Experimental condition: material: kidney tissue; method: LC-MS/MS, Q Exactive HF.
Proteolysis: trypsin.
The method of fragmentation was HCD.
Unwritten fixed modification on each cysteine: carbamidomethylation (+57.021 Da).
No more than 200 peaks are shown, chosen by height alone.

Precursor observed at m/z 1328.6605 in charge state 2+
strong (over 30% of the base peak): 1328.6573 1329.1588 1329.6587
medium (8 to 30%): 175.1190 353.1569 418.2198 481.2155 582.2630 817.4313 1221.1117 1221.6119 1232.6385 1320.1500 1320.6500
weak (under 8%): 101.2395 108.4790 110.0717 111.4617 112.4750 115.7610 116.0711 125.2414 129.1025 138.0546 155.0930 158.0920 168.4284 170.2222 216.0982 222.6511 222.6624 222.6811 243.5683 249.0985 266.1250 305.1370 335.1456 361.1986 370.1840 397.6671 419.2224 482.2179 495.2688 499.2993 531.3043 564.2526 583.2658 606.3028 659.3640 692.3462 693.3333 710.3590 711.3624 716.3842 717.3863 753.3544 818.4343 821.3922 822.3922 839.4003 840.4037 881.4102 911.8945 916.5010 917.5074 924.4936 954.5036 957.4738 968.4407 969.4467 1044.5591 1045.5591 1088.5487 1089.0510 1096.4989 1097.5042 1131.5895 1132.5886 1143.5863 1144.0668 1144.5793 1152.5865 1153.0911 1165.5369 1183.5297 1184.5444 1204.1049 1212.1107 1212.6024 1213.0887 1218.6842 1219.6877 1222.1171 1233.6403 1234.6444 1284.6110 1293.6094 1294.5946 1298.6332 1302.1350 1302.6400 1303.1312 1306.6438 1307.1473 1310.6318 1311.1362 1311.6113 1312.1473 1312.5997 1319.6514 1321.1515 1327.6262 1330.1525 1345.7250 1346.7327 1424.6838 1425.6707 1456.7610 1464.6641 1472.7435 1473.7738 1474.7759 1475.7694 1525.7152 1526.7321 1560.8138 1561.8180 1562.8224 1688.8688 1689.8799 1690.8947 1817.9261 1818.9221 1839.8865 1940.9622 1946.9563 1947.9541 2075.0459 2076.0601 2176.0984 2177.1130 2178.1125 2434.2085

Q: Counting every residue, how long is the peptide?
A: It has 23 residues.

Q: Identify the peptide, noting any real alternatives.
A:
1. SQHQTKEEQSQITSQVTGQIGWR (confidence 0.99)

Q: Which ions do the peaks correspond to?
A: 110.0717 = immonium H, 158.0920 = y1-NH3, 175.1190 = y1, 216.0982 = b2, 266.1250 = int QH, 335.1456 = b3-H2O, 353.1569 = b3, 361.1986 = y2, 418.2198 = y3, 419.2224 = y3 13C, 481.2155 = b4, 482.2179 = b4 13C, 495.2688 = int HQTK, 531.3043 = y4, 564.2526 = b5-H2O, 582.2630 = b5, 583.2658 = b5 13C, 659.3640 = y5, 692.3462 = b6-H2O, 693.3333 = b6-NH3, 710.3590 = b6, 711.3624 = b6 13C, 716.3842 = y6, 717.3863 = y6 13C, 817.4313 = y7, 818.4343 = y7 13C, 821.3922 = b7-H2O, 822.3922 = b7-H2O 13C, 839.4003 = b7, 840.4037 = b7 13C, 916.5010 = y8, 917.5074 = y8 13C, 968.4407 = b8, 969.4467 = b8 13C, 1044.5591 = y9, 1045.5591 = y9 13C, 1088.5487 = y19 2+, 1089.0510 = y19 2+ 13C, 1096.4989 = b9, 1097.5042 = b9 13C, 1131.5895 = y10, 1132.5886 = y10 13C, 1143.5863 = y20-H2O 2+, 1144.0668 = y20-NH3 2+, 1152.5865 = y20 2+, 1153.0911 = y20 2+ 13C, 1183.5297 = b10, 1212.1107 = y21-H2O 2+, 1212.6024 = y21-H2O 2+ 13C, 1221.1117 = y21 2+, 1221.6119 = y21 2+ 13C, 1222.1171 = y21 2+ 13C2, 1232.6385 = y11, 1233.6403 = y11 13C, 1234.6444 = y11 13C2, 1319.6514 = parent-H2O 2+, 1320.1500 = parent-NH3 2+, 1320.6500 = parent-NH3 2+ 13C, 1321.1515 = parent-NH3 2+ 13C2, 1328.6573 = parent 2+, 1329.1588 = parent 2+ 13C, 1329.6587 = parent 2+ 13C2, 1330.1525 = parent 2+ 13C3, 1345.7250 = y12, 1346.7327 = y12 13C, 1424.6838 = b12, 1456.7610 = y13-NH3, 1473.7738 = y13, 1474.7759 = y13 13C, 1475.7694 = y13 13C2, 1525.7152 = b13, 1560.8138 = y14, 1561.8180 = y14 13C, 1562.8224 = y14 13C2, 1688.8688 = y15, 1689.8799 = y15 13C, 1690.8947 = y15 13C2, 1817.9261 = y16, 1818.9221 = y16 13C, 1839.8865 = b16, 1946.9563 = y17, 1947.9541 = y17 13C, 2075.0459 = y18, 2076.0601 = y18 13C, 2176.0984 = y19, 2177.1130 = y19 13C, 2178.1125 = y19 13C2

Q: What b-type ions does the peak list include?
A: b2, b3, b4, b5, b6, b7, b8, b9, b10, b12, b13 and b16.

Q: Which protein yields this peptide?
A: AP-2 complex subunit mu (AP2M1, Q96CW1), residues 140 to 162.